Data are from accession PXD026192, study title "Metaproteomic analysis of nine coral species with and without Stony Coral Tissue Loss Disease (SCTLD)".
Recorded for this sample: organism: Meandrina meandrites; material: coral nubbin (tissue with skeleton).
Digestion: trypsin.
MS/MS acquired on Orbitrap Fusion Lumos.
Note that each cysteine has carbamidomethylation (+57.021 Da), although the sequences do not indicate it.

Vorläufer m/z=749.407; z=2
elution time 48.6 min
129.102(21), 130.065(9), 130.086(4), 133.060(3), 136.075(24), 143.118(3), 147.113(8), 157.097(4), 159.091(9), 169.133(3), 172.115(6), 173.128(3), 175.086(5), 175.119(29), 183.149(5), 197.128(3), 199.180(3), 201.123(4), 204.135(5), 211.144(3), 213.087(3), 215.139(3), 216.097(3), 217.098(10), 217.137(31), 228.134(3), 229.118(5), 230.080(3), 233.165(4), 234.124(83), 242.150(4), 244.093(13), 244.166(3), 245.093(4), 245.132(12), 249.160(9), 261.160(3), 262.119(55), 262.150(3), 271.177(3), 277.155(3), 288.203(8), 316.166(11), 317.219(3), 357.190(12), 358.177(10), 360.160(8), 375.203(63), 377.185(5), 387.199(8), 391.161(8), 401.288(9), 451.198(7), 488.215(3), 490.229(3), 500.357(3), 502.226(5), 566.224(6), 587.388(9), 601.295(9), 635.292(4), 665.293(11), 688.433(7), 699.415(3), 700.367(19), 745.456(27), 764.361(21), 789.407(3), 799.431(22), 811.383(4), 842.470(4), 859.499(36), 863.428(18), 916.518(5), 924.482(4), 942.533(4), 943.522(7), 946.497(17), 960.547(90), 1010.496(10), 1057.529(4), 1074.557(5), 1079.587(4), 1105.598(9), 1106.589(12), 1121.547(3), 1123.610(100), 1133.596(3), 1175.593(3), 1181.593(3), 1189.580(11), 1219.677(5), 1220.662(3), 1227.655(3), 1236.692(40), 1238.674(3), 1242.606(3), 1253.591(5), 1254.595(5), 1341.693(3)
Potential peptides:
  NFLYTNGTSVIIR	confident, 99%
PTMs: none
Explained intensity: 59%
Cleavages seen: 11 of 12
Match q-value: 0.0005
Observed mass: 1496.799 Da
Explained peaks:
ion	m/z
Y immonium	136.08
y1	175.12
internal TN	216.10
internal FL-CO	233.17
a2	234.12
b2-NH3	245.09
internal LY-CO	249.16
internal FL	261.16
b2	262.12
y2-NH3	271.18
internal LY	277.16
y2	288.20
b3-H2O	357.19
b3-NH3	358.18
b3	375.20
y3	401.29
y4	500.36
y5	587.39
y6	688.43
y7	745.46
y8-NH3	842.47
y8	859.50
y9-H2O	942.53
y9-NH3	943.52
y9	960.55
y10-H2O	1105.60
y10-NH3	1106.59
y10	1123.61
y11-NH3	1219.68
y11	1236.69